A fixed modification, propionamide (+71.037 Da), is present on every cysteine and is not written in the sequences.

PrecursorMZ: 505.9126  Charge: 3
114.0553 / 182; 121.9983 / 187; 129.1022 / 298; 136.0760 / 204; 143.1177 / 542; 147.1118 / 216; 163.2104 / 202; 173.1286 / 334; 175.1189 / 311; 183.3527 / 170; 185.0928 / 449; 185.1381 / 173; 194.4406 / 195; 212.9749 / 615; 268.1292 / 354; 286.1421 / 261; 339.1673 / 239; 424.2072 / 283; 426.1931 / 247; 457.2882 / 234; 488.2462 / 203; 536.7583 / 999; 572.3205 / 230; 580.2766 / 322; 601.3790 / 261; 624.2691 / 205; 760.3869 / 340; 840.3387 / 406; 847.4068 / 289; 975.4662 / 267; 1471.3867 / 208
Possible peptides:
1. (+42.01)-AATASPGASGMDGKPR [high, 99%]
Modifications: acetylation on the N-terminus
Calculated mass: 1514.7147 Da
Mass error: +0.8 ppm
Share of listed intensity explained: 55%
Bonds covered: 11 of 15
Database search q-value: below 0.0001
Measured neutral mass: 1514.716 Da
Ions assigned: 114.0553 = b1, 175.1189 = y1, 185.0928 = b2, 268.1292 = b3-H2O, 286.1421 = b3, 339.1673 = b4-H2O, 424.2072 = y8++, 426.1931 = b5-H2O, 457.2882 = y4, 488.2462 = y10++, 536.7583 = y11++, 572.3205 = y5, 580.2766 = y12++, 760.3869 = y7, 847.4068 = y8, 975.4662 = y10

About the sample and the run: Species of origin: Bos taurus. Sample conditions: strain: German Holstein; material: kidney cortex and medulla; medium: total mixed ration, 15% crude protein. The peptides come from proteins digested with trypsin. Spectra were acquired on Q Exactive HF.